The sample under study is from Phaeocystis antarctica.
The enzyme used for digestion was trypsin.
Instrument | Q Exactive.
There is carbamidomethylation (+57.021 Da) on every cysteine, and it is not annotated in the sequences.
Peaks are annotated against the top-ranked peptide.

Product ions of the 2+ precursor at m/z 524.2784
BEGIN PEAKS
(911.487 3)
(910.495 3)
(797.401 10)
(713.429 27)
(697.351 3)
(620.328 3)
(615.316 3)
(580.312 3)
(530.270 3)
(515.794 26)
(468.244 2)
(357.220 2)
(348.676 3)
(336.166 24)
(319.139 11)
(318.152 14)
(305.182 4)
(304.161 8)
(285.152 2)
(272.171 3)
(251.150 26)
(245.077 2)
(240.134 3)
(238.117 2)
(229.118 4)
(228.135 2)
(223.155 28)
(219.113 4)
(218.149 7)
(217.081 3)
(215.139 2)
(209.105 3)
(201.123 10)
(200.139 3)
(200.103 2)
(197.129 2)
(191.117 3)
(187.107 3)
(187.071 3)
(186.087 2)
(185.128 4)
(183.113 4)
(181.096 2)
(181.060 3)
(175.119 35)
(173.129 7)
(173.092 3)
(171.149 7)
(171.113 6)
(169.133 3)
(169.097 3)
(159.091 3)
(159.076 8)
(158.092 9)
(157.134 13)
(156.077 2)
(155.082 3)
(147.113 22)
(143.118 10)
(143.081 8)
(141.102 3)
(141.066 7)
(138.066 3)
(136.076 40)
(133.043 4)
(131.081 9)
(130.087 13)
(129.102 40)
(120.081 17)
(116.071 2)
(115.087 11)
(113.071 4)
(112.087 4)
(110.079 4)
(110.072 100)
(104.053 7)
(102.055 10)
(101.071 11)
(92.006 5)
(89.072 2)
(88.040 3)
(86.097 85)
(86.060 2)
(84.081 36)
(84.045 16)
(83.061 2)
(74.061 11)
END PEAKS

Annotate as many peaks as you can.
147.113 y1 +K; 218.149 y2 +A; 305.182 y3 +S; 468.244 y4 +Y; 285.152 y5(2+) +T; 797.401 y7 +LD; 910.495 y8 +L; 251.150 b2 +HL; 240.134 b4(2+) +LD; 580.312 b5 +T; 129.102 y1-18; 130.087 y1-17; 200.139 y2-18; 201.123 y2-17; 223.155 a2; 131.081 int. SA-28; 141.066 int. SA-18; 159.076 int. SA; 217.081 int. DT; 229.118 int. LD; 74.061 immonium T; 84.081 immonium K-17; 86.097 immonium L/I; 88.040 immonium D; 110.072 immonium H; 136.076 immonium Y

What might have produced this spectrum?
HLLDTYSAK, 99%

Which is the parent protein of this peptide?
Uncharacterized protein (PANT1444_LOCUS19597, A0A6T7TWM5), residues 68 to 76.

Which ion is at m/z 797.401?
The ion at m/z 797.401 is y7, corresponding to the last 7 residues (LDTYSAK), charge 1+.

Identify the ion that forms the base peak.
What appears at m/z 110.072 is immonium H, namely the immonium ion of histidine.

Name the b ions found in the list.
b2, b4 and b5.